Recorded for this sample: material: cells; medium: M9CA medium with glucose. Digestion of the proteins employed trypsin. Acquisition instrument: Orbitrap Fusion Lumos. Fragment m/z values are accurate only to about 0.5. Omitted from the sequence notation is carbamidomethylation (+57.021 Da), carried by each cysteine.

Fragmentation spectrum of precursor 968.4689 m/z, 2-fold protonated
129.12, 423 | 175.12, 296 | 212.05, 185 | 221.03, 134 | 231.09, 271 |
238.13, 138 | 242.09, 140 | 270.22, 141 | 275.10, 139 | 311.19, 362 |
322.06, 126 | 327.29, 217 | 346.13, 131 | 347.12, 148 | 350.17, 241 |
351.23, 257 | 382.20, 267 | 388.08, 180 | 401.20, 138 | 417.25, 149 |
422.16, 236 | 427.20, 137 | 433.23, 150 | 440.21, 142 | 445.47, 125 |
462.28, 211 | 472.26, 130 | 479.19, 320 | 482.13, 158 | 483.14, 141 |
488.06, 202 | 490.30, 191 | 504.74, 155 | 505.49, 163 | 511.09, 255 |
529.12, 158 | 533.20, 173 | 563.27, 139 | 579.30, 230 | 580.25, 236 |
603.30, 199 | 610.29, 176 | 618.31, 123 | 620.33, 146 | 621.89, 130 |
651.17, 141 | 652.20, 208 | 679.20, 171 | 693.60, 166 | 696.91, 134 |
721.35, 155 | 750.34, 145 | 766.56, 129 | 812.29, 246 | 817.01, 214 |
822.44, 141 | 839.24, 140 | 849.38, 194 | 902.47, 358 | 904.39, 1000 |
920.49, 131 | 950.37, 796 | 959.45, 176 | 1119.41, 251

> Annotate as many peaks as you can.
347.12: y3 +AEK
533.20: y5 +GE
620.33: y6 +S
721.35: y7 +T
849.38: y8 +Q
920.49: y9 +A
1119.41: y11 +AQ
904.39: y17^2+
242.09: b2 +KL
488.06: b4 +MD
603.30: b5 +D
129.12: y1-H2O
959.45: precursor-H2O^2+

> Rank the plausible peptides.
KLMDDTIAQAQTSGEAEK
Confidence: 99%

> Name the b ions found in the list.
b2, b4 and b5.

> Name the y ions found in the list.
y3, y5, y6, y7, y8, y9, y11 and y17.

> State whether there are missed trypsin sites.
1 in total, after K1.